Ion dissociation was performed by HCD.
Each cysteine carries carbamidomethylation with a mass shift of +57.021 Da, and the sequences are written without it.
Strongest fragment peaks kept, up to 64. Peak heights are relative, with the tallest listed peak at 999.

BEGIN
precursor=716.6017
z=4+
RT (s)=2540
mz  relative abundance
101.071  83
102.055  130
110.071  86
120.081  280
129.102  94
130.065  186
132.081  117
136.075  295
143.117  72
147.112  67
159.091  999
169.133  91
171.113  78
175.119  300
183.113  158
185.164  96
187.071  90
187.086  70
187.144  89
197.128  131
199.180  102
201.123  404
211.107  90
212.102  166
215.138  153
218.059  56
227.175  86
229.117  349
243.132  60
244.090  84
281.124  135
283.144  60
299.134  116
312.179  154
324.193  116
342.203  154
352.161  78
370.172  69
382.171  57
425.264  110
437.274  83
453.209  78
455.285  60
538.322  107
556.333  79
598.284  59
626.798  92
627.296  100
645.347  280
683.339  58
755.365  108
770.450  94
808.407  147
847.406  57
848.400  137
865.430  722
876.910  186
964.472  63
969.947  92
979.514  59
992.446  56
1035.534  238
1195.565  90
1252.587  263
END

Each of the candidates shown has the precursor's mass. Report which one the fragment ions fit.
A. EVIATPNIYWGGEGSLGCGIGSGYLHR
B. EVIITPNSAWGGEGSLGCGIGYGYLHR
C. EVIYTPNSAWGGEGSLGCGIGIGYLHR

Select B (EVIITPNSAWGGEGSLGCGIGYGYLHR). Matched b and y ions per candidate: 6 for A, 20 for B and 6 for C.

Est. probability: 99%
Peak identities: 175.12 = y1, 312.18 = y2, 425.26 = y3, 645.35 = y5, 808.41 = y6, 865.43 = y7, 1035.53 = y9, 1195.57 = y10, 598.28 = y10++, 1252.59 = y11, 626.80 = y11++, 683.34 = y12++, 755.37 = y14++, 848.40 = y16++, 876.91 = y17++, 969.95 = y18++, 229.12 = b2, 342.20 = b3, 455.29 = b4, 556.33 = b5, 211.11 = b2-H2O, 324.19 = b3-H2O, 437.27 = b4-H2O, 538.32 = b5-H2O, 102.06 = a1, 201.12 = a2, 143.12 = internal LG-CO, 171.11 = internal LG, 187.07 = internal GE, 187.14 = internal IT-CO, 197.13 = internal IT-H2O, 199.18 = internal II-CO, 212.10 = internal PN, 215.14 = internal IT, 218.06 = internal GC, 227.18 = internal II, 244.09 = internal GGE, 281.12 = internal PNS-H2O, 299.13 = internal PNS, 370.17 = internal PNSA, 110.07 = Imm-H, 136.08 = Imm-Y, 159.09 = Imm-W, 627.30 = y11++ isotope